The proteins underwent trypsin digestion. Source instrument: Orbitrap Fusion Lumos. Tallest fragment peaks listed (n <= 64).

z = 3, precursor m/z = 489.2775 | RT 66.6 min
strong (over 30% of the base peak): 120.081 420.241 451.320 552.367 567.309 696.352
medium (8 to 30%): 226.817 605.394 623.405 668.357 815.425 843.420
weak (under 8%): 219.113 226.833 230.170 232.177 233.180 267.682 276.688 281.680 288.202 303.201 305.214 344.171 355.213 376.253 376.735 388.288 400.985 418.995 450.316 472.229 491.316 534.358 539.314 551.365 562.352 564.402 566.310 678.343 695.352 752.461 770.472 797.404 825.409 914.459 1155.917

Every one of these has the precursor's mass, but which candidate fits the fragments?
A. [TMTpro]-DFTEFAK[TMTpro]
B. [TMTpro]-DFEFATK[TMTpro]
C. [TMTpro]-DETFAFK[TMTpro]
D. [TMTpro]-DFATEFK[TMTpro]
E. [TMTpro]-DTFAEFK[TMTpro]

[TMTpro]-DFEFATK[TMTpro], listed as B.

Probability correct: 0.99
Identified fragments: [(451.320, "y1"), (552.367, "y2"), (276.688, "y2++"), (623.405, "y3"), (770.472, "y4"), (420.241, "b1"), (567.309, "b2"), (696.352, "b3"), (843.420, "b4"), (914.459, "b5"), (534.358, "y2-H2O"), (267.682, "y2-H2O++"), (605.394, "y3-H2O"), (303.201, "y3-H2O++"), (752.461, "y4-H2O"), (376.735, "y4-H2O++"), (678.343, "b3-H2O"), (825.409, "b4-H2O"), (539.314, "a2"), (668.357, "a3"), (815.425, "a4"), (219.113, "int. FA"), (120.081, "F immonium"), (305.214, "intact tag")]